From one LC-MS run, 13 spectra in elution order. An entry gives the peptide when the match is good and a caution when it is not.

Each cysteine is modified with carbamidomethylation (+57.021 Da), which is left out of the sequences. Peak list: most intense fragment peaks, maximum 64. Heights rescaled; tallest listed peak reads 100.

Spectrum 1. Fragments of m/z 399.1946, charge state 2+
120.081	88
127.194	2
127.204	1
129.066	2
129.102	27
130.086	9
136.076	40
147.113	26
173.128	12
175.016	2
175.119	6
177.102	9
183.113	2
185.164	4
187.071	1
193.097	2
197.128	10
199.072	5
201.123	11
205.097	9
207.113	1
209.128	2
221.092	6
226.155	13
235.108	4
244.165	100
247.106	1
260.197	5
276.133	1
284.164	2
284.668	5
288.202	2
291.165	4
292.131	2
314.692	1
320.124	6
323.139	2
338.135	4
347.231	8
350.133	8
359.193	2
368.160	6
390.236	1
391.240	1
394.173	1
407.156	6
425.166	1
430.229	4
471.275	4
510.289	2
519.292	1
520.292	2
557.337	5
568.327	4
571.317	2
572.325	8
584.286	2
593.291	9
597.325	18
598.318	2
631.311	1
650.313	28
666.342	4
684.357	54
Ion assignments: 120.081 F immonium, 129.102 y1-H2O+, 130.086 y1-NH3+, 136.076 Y immonium, 147.113 y1+, 177.102 a2+, 187.071 int(AD), 193.097 int(GY-CO), 205.097 b2+, 207.113 int(YA-CO), 221.092 int(GY), 226.155 y2-H2O+, 235.108 int(YA), 244.165 y2+, 292.131 int(GYA), 350.133 int(YAD), 359.193 y3+, 368.160 b3+, 407.156 int(GYAD), 430.229 y4+, 593.291 y5+, 650.313 y6+
Plausible peptides:
1. FGYADPK 99%
Modified residues: none
Cleavages seen: 6 of 6
Measured neutral mass: 796.375 Da

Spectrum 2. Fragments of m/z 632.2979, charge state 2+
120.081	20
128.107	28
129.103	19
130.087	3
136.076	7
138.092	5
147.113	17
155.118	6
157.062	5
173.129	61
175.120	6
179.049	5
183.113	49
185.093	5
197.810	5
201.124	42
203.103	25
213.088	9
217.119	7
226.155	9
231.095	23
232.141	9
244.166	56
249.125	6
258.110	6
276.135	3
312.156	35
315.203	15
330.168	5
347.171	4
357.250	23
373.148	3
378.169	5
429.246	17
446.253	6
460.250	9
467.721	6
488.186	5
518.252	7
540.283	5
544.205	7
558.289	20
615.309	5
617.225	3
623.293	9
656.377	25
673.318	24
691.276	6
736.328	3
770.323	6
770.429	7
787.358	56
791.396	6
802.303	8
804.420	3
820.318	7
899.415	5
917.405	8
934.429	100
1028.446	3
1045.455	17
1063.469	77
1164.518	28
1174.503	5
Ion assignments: 120.081 F immonium, 129.103 y1-H2O+, 130.087 y1-NH3+, 147.113 y1+, 173.129 a2+, 183.113 b2-H2O+, 201.124 b2+, 226.155 y2-H2O+, 244.166 y2+, 312.156 b3-H2O+, 315.203 y3+, 330.168 b3+, 378.169 int(TEF), 429.246 y4+, 467.721 y8++, 540.283 y5-H2O+, 558.289 y5+, 623.293 prec-H2O++, 673.318 y6+, 787.358 y7+, 917.405 y8-NH3+, 934.429 y8+, 1045.455 y9-H2O+, 1063.469 y9+, 1164.518 y10+
Plausible peptides:
1. VTEFNDENAPK 99%
Modified residues: none
Cleavages seen: 10 of 10
Measured neutral mass: 1262.581 Da

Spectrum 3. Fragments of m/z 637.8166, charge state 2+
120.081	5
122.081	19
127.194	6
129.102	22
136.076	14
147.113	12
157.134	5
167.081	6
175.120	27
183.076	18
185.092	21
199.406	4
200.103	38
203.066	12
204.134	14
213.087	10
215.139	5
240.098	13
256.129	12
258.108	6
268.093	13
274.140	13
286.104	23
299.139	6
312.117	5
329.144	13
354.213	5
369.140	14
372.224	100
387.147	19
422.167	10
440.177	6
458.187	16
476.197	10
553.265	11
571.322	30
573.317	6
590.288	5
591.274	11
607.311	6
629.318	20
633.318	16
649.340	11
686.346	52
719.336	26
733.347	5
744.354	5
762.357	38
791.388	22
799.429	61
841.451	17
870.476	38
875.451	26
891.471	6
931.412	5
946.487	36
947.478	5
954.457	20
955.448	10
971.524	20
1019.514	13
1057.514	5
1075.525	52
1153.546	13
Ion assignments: 129.102 y1-H2O+, 147.113 y1+, 203.066 b2+, 204.134 y2+, 256.129 int(TTA-H2O), 274.140 int(TTA), 286.104 b3-H2O+, 354.213 y4-H2O+, 372.224 y4+, 387.147 b4-H2O+, 458.187 b5-H2O+, 476.197 b5+, 571.322 y6+, 686.346 y7+, 799.429 y8+, 870.476 y9+, 971.524 y10+
Plausible peptides:
1. DSTTALN[Deamidated]AQPAGK 98%
Modified residues: deamidation on N7
Cleavages seen: 9 of 12
Measured neutral mass: 1273.619 Da

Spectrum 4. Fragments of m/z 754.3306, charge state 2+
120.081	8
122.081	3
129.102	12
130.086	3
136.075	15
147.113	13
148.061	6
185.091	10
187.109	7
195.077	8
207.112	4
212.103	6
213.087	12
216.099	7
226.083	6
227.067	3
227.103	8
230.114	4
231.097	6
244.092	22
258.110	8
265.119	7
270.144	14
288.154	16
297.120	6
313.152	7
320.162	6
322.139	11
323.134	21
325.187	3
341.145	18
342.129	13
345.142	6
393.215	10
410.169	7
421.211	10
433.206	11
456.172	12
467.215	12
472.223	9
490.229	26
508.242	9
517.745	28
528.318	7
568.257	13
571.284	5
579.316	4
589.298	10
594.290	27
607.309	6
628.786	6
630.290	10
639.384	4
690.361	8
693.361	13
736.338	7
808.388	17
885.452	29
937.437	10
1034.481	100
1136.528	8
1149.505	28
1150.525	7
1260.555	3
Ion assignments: 129.102 y1-H2O+, 130.086 y1-NH3+, 147.113 y1+, 187.109 int(VS), 212.103 int(TQ-H2O), 213.087 b2-H2O+, 216.099 int(QD-CO), 227.103 int(PE), 230.114 int(TQ), 231.097 b2+, 244.092 int(QD), 341.145 b3-H2O+, 342.129 b3-NH3+, 345.142 int(TQD), 456.172 b4-H2O+, 490.229 y4-NH3+, 517.745 y9++, 594.290 y5+, 693.361 y6+, 808.388 y7+, 937.437 y8+, 1034.481 y9+, 1149.505 y10+
Plausible peptides:
1. ETQDPEDVSCTVK 99%
Modified residues: only the fixed ones
Cleavages seen: 8 of 12
Measured neutral mass: 1506.647 Da

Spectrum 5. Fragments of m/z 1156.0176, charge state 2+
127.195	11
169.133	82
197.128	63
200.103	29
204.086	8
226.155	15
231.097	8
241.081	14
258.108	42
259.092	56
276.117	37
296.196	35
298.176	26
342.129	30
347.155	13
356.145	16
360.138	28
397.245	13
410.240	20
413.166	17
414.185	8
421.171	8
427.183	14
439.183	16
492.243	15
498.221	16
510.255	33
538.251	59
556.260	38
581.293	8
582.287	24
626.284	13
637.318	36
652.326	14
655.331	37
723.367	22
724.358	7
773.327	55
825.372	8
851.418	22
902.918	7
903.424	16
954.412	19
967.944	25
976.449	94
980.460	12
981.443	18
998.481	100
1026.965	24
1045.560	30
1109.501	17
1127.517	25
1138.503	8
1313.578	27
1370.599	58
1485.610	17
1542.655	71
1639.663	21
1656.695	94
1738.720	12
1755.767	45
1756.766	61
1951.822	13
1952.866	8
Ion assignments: 169.133 int(PV-CO), 197.128 int(PV), 200.103 int(AQ), 226.155 int(PK), 231.097 a2+, 241.081 b2-H2O+, 258.108 y2-H2O+, 259.092 b2+, 276.117 y2+, 296.196 int(PVV), 298.176 int(TPV), 342.129 b3-H2O+, 347.155 y3+, 356.145 int(EEP), 360.138 b3+, 397.245 int(TPVV), 410.240 int(PVVN), 413.166 int(GEEP), 427.183 int(PEEA), 439.183 b4-H2O+, 498.221 int(PEEAA), 538.251 b5-H2O+, 556.260 b5+, 581.293 int(PKPEE), 582.287 int(PVVNGD), 637.318 b6-H2O+, 652.326 int(PKPEEA), 655.331 b6+, 773.327 y7+, 967.944 y19-NH3++, 976.449 y19++, 980.460 y9-H2O+, 981.443 y9-NH3+, 998.481 y9+, 1026.965 y20++, 1109.501 y10-H2O+, 1127.517 y10+, 1313.578 y12+, 1370.599 y13+, 1485.610 y14+, 1542.655 y15+, 1639.663 y16-NH3+, 1656.695 y16+, 1738.720 y17-NH3+, 1755.767 y17+, 1756.766 y17+ iso1
Plausible peptides:
1. EETPVVNGDGGEEPKPEEAAQE 99%
Modified residues: none
Cleavages seen: 13 of 21
Measured neutral mass: 2310.021 Da

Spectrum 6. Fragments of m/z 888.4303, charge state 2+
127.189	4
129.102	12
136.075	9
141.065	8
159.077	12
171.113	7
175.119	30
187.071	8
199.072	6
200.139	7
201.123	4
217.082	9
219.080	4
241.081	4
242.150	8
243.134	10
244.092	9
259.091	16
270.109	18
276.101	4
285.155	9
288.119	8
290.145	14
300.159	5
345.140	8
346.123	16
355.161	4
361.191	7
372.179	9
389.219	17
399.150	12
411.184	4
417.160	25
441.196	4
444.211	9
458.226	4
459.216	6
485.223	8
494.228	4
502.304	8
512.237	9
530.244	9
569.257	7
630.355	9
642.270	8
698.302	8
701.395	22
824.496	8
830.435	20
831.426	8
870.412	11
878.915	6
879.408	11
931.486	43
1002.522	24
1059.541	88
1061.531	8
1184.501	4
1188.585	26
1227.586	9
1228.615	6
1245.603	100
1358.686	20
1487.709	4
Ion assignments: 141.065 b2-H2O+, 159.077 b2+, 171.113 int(LG), 175.119 y1+, 187.071 int(GE), 199.072 int(SE-H2O), 217.082 int(SE), 241.081 int(EE-H2O), 242.150 int(QI), 243.134 int(EL), 244.092 int(GEG), 259.091 int(EE), 270.109 b3-H2O+, 288.119 b3+, 290.145 y2+, 346.123 int(SEE), 372.179 int(EEL), 389.219 y3+, 399.150 b4-H2O+, 417.160 b4+, 502.304 y4+, 512.237 b5-H2O+, 530.244 b5+, 569.257 b6-H2O+, 630.355 y5+, 698.302 b7-H2O+, 701.395 y6+, 830.435 y7+, 878.915 prec-H2O++, 879.408 prec-NH3++, 931.486 y8+, 1002.522 y9+, 1059.541 y10+, 1188.585 y11+, 1227.586 y12-H2O+, 1245.603 y12+, 1358.686 y13+, 1487.709 y14+
Plausible peptides:
1. ASEELGEGATEAQIVDR at M+1 99%
Modified residues: none
Cleavages seen: 15 of 16
Measured neutral mass: 1774.846 Da (M+1 peak)

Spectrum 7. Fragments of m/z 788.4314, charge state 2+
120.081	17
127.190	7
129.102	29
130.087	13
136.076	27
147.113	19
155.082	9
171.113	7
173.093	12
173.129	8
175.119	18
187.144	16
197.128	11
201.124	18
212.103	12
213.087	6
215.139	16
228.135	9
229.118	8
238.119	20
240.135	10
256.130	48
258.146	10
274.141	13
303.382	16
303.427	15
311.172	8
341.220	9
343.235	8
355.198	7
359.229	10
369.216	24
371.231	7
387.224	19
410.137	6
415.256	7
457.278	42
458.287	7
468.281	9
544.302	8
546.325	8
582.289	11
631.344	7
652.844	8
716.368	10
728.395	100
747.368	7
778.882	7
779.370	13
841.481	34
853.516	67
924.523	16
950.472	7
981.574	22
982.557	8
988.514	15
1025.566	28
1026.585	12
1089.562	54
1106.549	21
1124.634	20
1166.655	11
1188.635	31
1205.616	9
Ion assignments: 129.102 y1-H2O+, 130.087 y1-NH3+, 147.113 y1+, 155.082 b2-H2O+, 173.093 b2+, 173.129 int(VT-CO), 187.144 int(TI-CO), 197.128 int(TI-H2O), 201.124 int(VT), 212.103 int(PN), 215.139 int(TI), 256.130 b3-H2O+, 274.141 b3+, 311.172 int(PNV), 359.229 a4+, 369.216 b4-H2O+, 387.224 b4+, 415.256 int(TTIV), 457.278 y4+, 468.281 b5-H2O+, 582.289 int(PSSPNV), 631.344 y6+, 716.368 b7-H2O+, 728.395 y7+, 841.481 y8+, 924.523 y9-CH4SO+, 988.514 y9+, 1025.566 y10-CH4SO+, 1089.562 y10+, 1124.634 y11-CH4SO+, 1188.635 y11+
Plausible peptides:
1. ATTIVTM[Oxidation]LPSSPNVK at M+1 99%
Modified residues: oxidation on M7
Cleavages seen: 10 of 14
Measured neutral mass: 1574.848 Da (M+1 peak)

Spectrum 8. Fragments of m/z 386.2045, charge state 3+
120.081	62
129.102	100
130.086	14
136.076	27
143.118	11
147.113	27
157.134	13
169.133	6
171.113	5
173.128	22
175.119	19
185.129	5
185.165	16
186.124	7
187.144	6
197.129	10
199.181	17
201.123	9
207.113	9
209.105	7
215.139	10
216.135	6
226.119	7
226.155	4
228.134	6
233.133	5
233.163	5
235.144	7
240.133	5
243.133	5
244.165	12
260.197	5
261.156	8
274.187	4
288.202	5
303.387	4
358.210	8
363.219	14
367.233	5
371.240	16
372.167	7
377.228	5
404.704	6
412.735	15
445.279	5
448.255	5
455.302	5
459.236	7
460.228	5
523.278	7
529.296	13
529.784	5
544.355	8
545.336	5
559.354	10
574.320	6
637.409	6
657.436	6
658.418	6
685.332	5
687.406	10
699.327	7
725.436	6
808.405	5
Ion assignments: 120.081 F immonium, 129.102 y1-H2O+, 130.086 y1-NH3+, 147.113 y1+, 186.124 y2-H2O+, 207.113 a2+, 261.156 y3+, 358.210 y4+, 404.704 y9++, 808.405 y9+
Plausible peptides:
1. FSIGNAHAPGGK at M+1 65%
2. something unlisted 35%
Measured neutral mass: 1155.592 Da (M+1 peak)

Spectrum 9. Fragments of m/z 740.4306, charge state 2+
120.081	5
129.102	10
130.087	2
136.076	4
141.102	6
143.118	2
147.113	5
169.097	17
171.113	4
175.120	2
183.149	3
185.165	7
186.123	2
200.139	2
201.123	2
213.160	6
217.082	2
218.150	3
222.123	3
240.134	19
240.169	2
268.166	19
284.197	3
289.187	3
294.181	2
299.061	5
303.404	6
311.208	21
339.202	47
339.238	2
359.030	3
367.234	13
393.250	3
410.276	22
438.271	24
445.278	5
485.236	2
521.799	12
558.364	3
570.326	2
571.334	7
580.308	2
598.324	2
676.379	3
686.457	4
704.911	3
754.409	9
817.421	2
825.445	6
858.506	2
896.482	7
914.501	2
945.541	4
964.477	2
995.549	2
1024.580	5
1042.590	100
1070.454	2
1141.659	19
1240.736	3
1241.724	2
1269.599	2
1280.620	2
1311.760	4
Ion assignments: 129.102 y1-H2O+, 130.087 y1-NH3+, 141.102 a2+, 143.118 int(AV-CO), 147.113 y1+, 169.097 b2+, 171.113 int(AV), 200.139 y2-H2O+, 201.123 y2-NH3+, 218.150 y2+, 222.123 b3-H2O+, 240.134 b3+, 268.166 int(PAV), 289.187 y3+, 311.208 a4+, 339.202 b4+, 367.234 int(PAVV), 410.276 a5+, 438.271 b5+, 445.278 y5+, 485.236 int(PSGDK), 521.799 y11++, 558.364 y6+, 571.334 y12++, 598.324 int(PSGDKI), 686.457 y7+, 704.911 y15++, 858.506 y9+, 945.541 y10+, 1024.580 y11-H2O+, 1042.590 y11+, 1141.659 y12+, 1240.736 y13+, 1311.760 y14+
Plausible peptides:
1. APAVVPSGDKIGVAAK 99%
Modified residues: none
Cleavages seen: 13 of 15
Measured neutral mass: 1478.847 Da

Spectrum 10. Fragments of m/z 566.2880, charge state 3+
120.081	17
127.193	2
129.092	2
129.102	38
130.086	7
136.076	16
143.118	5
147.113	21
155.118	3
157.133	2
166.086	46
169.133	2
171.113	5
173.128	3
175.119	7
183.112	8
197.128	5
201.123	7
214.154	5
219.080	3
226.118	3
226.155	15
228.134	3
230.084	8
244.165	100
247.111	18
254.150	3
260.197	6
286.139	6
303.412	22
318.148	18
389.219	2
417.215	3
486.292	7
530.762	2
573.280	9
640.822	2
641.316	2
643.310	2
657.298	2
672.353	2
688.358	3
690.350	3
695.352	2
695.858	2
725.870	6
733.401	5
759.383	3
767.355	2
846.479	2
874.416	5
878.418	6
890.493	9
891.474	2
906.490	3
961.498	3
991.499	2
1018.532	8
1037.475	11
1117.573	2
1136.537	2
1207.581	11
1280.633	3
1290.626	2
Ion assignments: 129.102 y1-H2O+, 130.086 y1-NH3+, 136.076 Y immonium, 147.113 y1+, 183.112 b2-CH4SO+, 226.155 y2-H2O+, 244.165 y2+, 247.111 b2+, 254.150 b3-CH4SO+, 318.148 b3+, 389.219 a4+, 417.215 b4+, 640.822 y11++, 690.350 y12++, 725.870 y13++, 767.355 b14-NH3++, 991.499 b9-H2O+, 1117.573 y10+, 1280.633 y11+
Plausible peptides:
1. VM[Oxidation]AVYN[Deamidated]SVKDITDPK 95%
Modified residues: oxidation on M2 and deamidation on N6
Cleavages seen: 6 of 14
Measured neutral mass: 1695.842 Da

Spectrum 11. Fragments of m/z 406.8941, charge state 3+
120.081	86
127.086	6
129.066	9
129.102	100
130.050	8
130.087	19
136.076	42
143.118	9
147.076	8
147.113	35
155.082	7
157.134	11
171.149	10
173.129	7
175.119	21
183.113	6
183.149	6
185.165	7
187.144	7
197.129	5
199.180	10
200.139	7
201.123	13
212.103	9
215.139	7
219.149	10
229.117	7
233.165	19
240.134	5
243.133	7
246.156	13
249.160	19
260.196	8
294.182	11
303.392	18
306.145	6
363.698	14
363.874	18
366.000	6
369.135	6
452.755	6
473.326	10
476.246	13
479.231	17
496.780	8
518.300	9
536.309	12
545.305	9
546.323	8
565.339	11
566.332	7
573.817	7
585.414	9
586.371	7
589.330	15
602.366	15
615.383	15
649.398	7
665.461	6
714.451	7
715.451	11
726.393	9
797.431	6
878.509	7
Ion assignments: 129.066 b2+, 129.102 y1-H2O+, 130.087 y1-NH3+, 136.076 Y immonium, 147.113 y1+, 200.139 y3-NH3++, 363.874 y9+++, 496.780 y8++, 545.305 y9++, 573.817 y10++, 602.366 y5+, 715.451 y6+, 878.509 y7+
Plausible peptides:
1. AGPNYLEGLRK at M+1 99%
Modified residues: none
Cleavages seen: 7 of 10
Measured neutral mass: 1217.660 Da (M+1 peak)

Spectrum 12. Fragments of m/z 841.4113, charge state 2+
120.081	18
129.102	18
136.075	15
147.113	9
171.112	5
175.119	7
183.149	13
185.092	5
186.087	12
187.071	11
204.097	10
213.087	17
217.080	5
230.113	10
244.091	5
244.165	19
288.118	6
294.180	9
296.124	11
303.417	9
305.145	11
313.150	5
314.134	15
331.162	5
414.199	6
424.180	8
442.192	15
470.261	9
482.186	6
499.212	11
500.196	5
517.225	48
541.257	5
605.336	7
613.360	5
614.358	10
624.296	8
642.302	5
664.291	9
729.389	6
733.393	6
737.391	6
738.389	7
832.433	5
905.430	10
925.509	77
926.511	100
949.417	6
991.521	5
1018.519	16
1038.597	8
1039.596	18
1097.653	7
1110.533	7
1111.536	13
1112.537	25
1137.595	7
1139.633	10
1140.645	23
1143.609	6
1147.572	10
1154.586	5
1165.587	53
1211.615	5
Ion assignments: 120.081 F immonium, 186.087 y2-H2O+, 187.071 y2-NH3+, 204.097 y2+, 288.118 y3-NH3+, 296.124 int(PDT-H2O), 305.145 y3+, 314.134 int(PDT), 414.199 int(QGDL), 442.192 int(PDTQ), 499.212 y5-H2O+, 500.196 y5-NH3+, 517.225 y5+, 605.336 b5+, 664.291 y6+, 733.393 b6+, 905.430 b8+, 949.417 y9+, 1018.519 b9+, 1137.595 a10+, 1147.572 b10-H2O+, 1165.587 b10+
Plausible peptides:
1. KSELFQGDLFPDTQG 99%
Modified residues: none
Cleavages seen: 7 of 14
Measured neutral mass: 1680.808 Da

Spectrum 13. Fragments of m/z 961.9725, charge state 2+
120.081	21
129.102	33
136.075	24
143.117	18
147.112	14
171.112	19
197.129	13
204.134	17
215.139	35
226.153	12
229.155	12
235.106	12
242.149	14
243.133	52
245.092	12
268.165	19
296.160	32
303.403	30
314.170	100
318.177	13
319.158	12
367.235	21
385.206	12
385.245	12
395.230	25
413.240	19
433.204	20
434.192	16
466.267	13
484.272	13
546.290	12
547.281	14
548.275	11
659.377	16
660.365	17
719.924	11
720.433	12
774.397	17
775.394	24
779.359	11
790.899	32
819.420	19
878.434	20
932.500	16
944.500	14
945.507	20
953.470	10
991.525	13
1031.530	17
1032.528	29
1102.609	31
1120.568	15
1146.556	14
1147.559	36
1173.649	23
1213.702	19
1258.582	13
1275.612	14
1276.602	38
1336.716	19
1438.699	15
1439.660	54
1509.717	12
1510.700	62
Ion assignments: 129.102 y1-H2O+, 136.075 Y immonium, 143.117 int(AV-CO), 147.112 y1+, 171.112 int(AV), 204.134 y2+, 215.139 a2+, 243.133 b2+, 296.160 b3-H2O+, 314.170 b3+, 319.158 y3+, 385.245 a4+, 395.230 b4-H2O+, 413.240 b4+, 434.192 y4+, 466.267 b5-H2O+, 484.272 b5+, 547.281 y5+, 660.365 y6+, 775.394 y7+, 945.507 y9+, 953.470 prec-NH3++, 1032.528 y10+, 1147.559 y11+, 1258.582 y12-H2O+, 1276.602 y12+, 1439.660 y13+, 1510.700 y14+
Plausible peptides:
1. ELAVAYEDSGIDLLDN[Deamidated]GK 80%
2. something unlisted 20%
Measured neutral mass: 1921.930 Da

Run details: The digestion used trypsin. Fragmented by HCD.